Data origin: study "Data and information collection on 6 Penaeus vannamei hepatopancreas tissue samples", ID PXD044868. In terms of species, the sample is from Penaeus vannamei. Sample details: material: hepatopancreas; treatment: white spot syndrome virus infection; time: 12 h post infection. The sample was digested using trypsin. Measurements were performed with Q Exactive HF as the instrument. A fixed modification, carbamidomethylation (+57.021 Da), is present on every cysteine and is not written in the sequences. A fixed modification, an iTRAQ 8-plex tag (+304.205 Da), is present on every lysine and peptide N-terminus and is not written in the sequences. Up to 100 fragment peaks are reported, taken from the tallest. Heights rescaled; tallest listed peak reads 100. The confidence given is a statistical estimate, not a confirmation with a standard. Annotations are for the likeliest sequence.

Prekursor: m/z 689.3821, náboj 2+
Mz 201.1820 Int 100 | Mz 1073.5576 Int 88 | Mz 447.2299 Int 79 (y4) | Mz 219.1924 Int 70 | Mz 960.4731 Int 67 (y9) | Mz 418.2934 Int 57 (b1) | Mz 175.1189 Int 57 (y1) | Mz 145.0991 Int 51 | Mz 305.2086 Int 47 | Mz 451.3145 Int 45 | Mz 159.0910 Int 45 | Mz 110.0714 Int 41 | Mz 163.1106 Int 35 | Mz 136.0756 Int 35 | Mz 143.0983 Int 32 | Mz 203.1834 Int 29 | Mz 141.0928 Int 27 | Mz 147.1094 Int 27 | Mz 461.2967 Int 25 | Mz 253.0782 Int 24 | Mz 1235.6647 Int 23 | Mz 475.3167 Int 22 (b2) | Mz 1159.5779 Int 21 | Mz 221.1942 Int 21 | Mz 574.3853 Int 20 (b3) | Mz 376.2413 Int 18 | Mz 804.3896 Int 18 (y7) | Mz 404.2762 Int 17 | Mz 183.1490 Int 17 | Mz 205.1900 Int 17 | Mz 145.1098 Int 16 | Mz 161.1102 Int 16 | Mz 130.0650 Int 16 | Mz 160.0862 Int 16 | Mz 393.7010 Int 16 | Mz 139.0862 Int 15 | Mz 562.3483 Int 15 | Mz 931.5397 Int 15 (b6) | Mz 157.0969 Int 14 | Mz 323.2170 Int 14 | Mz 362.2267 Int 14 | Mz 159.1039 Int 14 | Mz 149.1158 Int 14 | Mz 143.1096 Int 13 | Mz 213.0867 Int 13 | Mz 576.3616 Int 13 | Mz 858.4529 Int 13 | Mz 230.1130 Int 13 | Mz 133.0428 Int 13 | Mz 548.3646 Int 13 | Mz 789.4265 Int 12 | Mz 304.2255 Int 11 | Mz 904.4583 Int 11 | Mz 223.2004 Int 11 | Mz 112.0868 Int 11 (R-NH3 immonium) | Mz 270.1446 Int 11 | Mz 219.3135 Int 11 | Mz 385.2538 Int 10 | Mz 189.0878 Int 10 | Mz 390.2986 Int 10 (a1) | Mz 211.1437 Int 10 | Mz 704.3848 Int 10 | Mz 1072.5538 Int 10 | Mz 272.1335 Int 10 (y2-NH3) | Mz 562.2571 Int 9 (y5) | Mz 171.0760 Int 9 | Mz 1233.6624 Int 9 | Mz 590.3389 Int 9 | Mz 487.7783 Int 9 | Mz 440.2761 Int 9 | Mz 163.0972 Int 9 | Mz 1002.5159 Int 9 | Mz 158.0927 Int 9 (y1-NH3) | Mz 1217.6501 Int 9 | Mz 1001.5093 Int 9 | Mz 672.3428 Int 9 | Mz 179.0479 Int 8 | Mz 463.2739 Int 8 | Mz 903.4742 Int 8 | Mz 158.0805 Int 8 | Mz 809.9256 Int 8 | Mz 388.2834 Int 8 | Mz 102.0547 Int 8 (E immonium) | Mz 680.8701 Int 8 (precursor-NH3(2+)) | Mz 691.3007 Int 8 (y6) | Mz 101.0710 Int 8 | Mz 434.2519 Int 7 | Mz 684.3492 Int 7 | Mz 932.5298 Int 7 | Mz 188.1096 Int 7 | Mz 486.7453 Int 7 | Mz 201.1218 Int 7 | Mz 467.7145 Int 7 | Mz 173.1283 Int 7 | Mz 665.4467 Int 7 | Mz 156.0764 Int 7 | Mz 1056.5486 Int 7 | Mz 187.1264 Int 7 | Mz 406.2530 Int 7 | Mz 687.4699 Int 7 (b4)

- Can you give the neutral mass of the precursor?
  Multiplying (m/z − 1.00728) by 2 gives a neutral mass of 1376.750 Da.

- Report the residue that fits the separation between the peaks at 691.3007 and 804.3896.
  Observed 113.0889, residue mass 113.0841, matched to leucine or isoleucine (L/I).

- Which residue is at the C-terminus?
  R, that is, arginine.

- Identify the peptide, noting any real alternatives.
  - LGVIEDSANR (confident, 99%)

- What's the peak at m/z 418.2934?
  The peak at m/z 418.2934 is the ion b1, which here means the first residue (L), charge 1+.

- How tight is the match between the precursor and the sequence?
  Taking 689.3856 as the calculated m/z, the error equals -5.1 ppm.